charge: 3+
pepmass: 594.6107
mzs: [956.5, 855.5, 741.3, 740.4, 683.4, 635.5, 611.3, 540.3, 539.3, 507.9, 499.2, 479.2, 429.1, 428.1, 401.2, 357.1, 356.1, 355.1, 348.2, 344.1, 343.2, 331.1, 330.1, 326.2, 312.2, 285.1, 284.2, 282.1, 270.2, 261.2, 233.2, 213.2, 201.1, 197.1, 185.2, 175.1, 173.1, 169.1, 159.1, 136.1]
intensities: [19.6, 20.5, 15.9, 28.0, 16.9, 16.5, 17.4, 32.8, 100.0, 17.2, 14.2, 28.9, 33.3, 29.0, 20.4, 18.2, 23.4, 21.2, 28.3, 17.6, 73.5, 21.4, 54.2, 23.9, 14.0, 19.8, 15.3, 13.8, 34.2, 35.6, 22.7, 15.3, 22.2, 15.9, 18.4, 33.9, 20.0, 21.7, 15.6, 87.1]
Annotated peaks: 175.1 [y1], 201.1 [b2-H3PO4], 270.2 [y5(2+)], 326.2 [y3-NH3], 330.1 [b3-H3PO4], 343.2 [y3], 428.1 [b3], 429.1 [b4-H3PO4], 479.2 [y10(2+)], 539.3 [y5], 540.3 [y5 M+1], 683.4 [y7], 740.4 [y8], 741.3 [y8 M+1], 855.5 [y9], 956.5 [y10]
Shortlist: {"S[Phospho]MEVLSVTDGGSPVPAR": 0.60, "SMEVLS[Phospho]VTDGGSPVPAR": 0.35}
Protein's organism: Mus musculus

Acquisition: The sample originates from Mus musculus. MS/MS acquired on Orbitrap Fusion Lumos. MS2 resolution: low (0.5 m/z tolerance).